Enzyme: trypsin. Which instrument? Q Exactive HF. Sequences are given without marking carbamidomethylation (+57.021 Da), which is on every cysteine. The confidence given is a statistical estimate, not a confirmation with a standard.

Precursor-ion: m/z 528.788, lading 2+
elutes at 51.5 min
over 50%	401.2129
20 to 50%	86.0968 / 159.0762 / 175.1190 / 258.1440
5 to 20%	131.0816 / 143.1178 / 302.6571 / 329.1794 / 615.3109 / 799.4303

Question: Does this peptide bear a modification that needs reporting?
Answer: No, none to report.

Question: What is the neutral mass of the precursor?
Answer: The expression (m/z − 1.00728) × 2 evaluates to 1055.561 Da.

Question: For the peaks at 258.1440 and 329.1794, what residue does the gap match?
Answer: The residue matching the gap of 71.0354 is alanine (A), residue mass 71.0371.

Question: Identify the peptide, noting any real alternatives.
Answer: SAVALVDPER
Probability: 99%

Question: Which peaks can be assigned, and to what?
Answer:
86.0968: L/I immonium
131.0816: a2
159.0762: b2
175.1190: y1
258.1440: b3
329.1794: b4
401.2129: y3
615.3109: y5
799.4303: y7